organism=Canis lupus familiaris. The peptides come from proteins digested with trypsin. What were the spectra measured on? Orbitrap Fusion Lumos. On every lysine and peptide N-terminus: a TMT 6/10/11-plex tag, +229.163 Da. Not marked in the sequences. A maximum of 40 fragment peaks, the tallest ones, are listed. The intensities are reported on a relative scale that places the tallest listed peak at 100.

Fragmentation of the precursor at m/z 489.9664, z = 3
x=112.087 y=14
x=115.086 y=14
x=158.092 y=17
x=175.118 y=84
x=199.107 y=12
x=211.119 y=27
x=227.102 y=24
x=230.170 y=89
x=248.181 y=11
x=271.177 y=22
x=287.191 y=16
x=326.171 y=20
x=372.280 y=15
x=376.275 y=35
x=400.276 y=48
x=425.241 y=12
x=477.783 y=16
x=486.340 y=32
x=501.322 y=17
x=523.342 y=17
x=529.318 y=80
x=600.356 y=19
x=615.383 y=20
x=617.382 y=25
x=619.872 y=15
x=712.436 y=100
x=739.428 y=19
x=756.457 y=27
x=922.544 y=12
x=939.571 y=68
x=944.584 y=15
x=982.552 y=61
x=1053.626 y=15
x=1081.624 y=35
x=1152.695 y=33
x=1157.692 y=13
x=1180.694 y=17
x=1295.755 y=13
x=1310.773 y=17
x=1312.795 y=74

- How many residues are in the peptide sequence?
  Residue count: 11.

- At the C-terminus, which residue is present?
  Residue: arginine (R).

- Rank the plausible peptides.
  1) GLEARPEVVLR [99%]

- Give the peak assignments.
  imm R-NH3 (112.087); y1-NH3 (158.092); y1 (175.118); int(PE-CO) (199.107); int(PE) (227.102); whole tag (230.170); y2-NH3 (271.177); b1 (287.191); int(PEV) (326.171); a2 (372.280); b2 (400.276); int(PEVV) (425.241); y4 (486.340); a3 (501.322); b3 (529.318); b4 (600.356); y5 (615.383); y6 (712.436); b5-NH3 (739.428); b5 (756.457); y8-NH3 (922.544); y8 (939.571); b7 (982.552); a8 (1053.626); b8 (1081.624); a9 (1152.695); b9 (1180.694)

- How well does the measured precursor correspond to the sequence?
  m/z calculated: 489.9663. Resulting error: +0.1 ppm.

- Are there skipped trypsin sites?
  None present.

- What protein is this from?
  Cadherin 3 (CDH3, A0A8I3NT32), residues 924 to 934.